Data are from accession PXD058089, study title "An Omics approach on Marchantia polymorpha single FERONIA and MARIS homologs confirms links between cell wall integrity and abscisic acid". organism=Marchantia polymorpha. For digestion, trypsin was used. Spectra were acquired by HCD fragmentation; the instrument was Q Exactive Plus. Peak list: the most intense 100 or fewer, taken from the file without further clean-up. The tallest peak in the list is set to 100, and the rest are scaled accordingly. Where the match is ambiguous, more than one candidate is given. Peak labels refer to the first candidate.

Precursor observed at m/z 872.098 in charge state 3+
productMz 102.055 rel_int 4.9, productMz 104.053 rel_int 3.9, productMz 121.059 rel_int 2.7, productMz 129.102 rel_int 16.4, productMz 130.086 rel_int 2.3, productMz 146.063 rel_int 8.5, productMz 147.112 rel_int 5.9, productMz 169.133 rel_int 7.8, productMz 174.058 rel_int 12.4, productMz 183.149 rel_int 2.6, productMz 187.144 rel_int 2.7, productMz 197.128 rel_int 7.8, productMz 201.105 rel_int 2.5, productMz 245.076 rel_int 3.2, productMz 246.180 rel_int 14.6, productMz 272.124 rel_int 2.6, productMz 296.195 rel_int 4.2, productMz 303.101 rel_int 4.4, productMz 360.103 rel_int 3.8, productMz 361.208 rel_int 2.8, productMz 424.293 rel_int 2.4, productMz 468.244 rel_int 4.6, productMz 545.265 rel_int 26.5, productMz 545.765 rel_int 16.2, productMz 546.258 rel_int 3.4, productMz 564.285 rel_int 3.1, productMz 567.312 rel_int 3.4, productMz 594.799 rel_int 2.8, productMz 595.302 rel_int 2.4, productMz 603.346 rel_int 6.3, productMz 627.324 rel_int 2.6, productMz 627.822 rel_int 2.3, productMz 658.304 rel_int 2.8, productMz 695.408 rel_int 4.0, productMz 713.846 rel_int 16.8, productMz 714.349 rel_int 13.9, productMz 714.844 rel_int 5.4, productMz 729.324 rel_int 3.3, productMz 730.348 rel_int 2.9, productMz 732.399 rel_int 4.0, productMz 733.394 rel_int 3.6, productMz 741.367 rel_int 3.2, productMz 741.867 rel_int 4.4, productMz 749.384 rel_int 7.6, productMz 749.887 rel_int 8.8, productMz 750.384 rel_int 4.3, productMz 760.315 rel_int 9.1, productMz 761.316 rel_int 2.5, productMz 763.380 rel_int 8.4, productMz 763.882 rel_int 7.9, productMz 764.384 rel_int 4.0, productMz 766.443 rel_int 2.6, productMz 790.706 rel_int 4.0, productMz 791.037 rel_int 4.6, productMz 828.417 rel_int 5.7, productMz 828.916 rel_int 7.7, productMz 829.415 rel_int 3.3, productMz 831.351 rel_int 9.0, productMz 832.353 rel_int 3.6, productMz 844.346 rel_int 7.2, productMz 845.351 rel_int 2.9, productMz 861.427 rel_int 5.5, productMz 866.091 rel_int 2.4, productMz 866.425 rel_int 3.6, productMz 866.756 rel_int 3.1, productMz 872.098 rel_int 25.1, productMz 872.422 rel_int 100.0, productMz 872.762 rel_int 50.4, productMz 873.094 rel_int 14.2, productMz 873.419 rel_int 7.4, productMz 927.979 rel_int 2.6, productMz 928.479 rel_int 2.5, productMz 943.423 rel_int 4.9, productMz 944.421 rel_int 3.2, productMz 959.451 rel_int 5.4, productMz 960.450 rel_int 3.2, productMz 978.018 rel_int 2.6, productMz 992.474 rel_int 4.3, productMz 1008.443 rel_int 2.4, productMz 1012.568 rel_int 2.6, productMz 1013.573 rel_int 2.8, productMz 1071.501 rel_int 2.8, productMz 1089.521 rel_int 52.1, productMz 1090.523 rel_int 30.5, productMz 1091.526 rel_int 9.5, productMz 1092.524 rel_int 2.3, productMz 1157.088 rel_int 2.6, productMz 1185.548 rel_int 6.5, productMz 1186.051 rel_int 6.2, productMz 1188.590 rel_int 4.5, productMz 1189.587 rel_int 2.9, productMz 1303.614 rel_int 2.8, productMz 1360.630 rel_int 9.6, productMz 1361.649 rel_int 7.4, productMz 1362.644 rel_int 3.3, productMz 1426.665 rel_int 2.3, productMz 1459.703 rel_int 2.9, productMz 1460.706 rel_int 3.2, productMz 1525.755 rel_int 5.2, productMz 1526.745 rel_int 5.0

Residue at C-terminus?
Lysine, K.

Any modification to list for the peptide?
Yes. Reportable: acetylation on the N-terminus.

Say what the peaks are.
102.055  immonium E
104.053  immonium M
129.102  y1-H2O
130.086  y1-NH3
146.063  a1
147.112  y1
169.133  int(PV-CO)
174.058  b1
197.128  int(PV)
245.076  int(ED)
246.180  y2
272.124  int(VGD)
296.195  int(PVV)
303.101  b2
360.103  int(EDD)
361.208  y3
424.293  int(KPVV)
468.244  int(PVVGD)
545.265  y10²⁺
545.765  y10²⁺ iso1
567.312  int(PVVGDV)
594.799  y11²⁺
595.302  y11²⁺ iso1
603.346  y6
713.846  b13²⁺
714.349  b13²⁺ iso1
714.844  b13²⁺ iso2
730.348  y14²⁺
760.315  b6
761.316  b6 iso1
763.380  b14²⁺
763.882  b14²⁺ iso1
764.384  b14²⁺ iso2
828.417  y16²⁺
828.916  y16²⁺ iso1
829.415  y16²⁺ iso2
831.351  b7
832.353  b7 iso1
861.427  y8
866.091  precursor-H2O³⁺
866.425  precursor-H2O³⁺ iso1
866.756  precursor-H2O³⁺ iso2
872.098  precursor³⁺
927.979  y18²⁺
928.479  y18²⁺ iso1
959.451  b8
960.450  b8 iso1
992.474  y9
1071.501  y10-H2O
1089.521  y10
1090.523  y10 iso1
1091.526  y10 iso2
1092.524  y10 iso3
1188.590  y11
1189.587  y11 iso1
1303.614  y12
1360.630  y13
1426.665  b13
1459.703  y14
1460.706  y14 iso1
1525.755  b14

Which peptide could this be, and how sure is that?
1. (+42.01)-MEDDKVAKPVVGDVPMEEGGKDVK	99%

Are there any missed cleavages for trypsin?
After K5 and K21; 2 in total.